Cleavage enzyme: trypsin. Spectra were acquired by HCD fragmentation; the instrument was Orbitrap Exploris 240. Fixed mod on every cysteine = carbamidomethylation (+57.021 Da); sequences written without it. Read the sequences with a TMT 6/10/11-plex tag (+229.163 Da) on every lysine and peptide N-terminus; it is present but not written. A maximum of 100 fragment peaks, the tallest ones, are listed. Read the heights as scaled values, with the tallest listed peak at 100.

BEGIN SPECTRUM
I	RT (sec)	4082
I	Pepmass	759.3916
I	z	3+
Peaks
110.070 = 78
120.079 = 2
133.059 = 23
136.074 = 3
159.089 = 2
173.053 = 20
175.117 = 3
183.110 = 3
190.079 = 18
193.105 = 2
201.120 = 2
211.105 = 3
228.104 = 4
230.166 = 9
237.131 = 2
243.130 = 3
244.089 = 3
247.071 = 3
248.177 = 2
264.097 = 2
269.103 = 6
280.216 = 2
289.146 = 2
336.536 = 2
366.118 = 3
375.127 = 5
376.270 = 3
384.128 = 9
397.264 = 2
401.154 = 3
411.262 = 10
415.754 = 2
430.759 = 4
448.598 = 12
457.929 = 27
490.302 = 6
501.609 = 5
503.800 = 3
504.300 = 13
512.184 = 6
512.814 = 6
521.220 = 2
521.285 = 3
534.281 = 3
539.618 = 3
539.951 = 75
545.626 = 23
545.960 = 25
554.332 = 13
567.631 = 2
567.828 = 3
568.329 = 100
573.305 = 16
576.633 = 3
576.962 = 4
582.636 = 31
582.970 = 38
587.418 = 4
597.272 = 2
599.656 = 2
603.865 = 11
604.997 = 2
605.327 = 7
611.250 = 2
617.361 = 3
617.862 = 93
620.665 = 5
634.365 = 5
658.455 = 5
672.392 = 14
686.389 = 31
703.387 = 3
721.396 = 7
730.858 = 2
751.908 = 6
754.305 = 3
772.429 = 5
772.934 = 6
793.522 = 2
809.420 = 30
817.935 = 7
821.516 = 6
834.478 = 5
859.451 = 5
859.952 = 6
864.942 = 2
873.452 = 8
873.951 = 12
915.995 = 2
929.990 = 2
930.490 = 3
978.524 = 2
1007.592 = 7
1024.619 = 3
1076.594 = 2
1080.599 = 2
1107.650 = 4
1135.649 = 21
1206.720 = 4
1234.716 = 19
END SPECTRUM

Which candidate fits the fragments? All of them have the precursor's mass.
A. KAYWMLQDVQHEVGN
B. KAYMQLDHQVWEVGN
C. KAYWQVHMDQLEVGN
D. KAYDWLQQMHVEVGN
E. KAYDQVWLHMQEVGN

C
Matched fragment ions of the b and y series: 10 for A, 8 for B, 18 for C, 8 for D and 8 for E.

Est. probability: 99%
Ions assigned: 568.329 [b5^2]; 617.862 [b6^2]; 110.070 [imm H]; 686.389 [b7^2]; 809.420 [b9^2]; 133.059 [y1]; 1135.649 [b5]; 173.053 [y2-NH3]; 1234.716 [b6]; 190.079 [y2]; 504.300 [b4^2]; 873.951 [b10^2 13C]; 411.262 [b3^2]; 384.128 [internal HMD]; 230.166 [whole tag]; 873.452 [b10^2]; 1007.592 [b4]; 269.103 [internal HM]; 751.908 [b8^2]; 821.516 [b3]; 512.184 [internal HMDQ]; 658.455 [b2]; 375.127 [internal MDQ]; 1206.720 [a6]; 587.418 [b1]; 1107.650 [a5]; 244.089 [internal DQ]; 243.130 [internal LE]; 247.071 [internal MD]; 136.074 [imm Y]; 930.490 [b11^2 13C]; 864.942 [b10-NH3^2]; 289.146 [y3]; 793.522 [a3]; 237.131 [internal VH]; 929.990 [b11^2]; 159.089 [imm W]